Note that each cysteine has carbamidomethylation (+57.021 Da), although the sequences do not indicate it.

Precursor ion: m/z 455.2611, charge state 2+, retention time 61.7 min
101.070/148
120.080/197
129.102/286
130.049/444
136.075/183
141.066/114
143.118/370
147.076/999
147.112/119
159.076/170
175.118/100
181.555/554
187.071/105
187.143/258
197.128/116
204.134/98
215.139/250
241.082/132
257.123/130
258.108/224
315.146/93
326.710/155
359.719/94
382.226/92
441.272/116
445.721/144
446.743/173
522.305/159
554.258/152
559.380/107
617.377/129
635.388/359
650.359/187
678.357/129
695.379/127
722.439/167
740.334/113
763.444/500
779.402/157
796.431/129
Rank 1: LTLHGLQQ
Posterior probability: 99%
Mods: none; Formula: C40H68N12O12; Mass error: -0.3 ppm; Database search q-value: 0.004; Observed mass: 908.508 Da; Cleavage: one end was not made by the enzyme; Order not shown by the fragments: L3-G5
Peak annotations: 101.070 immonium Q; 130.049 y1-NH3; 147.076 y1; 187.143 a2; 197.128 b2-H2O; 215.139 b2; 257.123 y2-H2O; 258.108 y2-NH3; 382.226 b7++; 446.743 parent-NH3++; 522.305 b5; 617.377 b6-H2O; 635.388 b6; 678.357 y6-NH3; 695.379 y6; 763.444 b7; 779.402 y7-NH3; 796.431 y7

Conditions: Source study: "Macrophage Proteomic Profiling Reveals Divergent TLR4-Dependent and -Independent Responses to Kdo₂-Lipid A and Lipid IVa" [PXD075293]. The sample derives from Mus musculus. Experimental condition: strain: immortalized bone-marrow-derived macrophages (iBMDM); material: cells; genotype: wild type; treatment: Pam3CSK4 priming then transfected Kdo2-lipid A (double stimulation); time: 6 h priming then 24 h transfection. Enzyme: trypsin. The instrument was LTQ Orbitrap Elite, and the fragmentation method was HCD.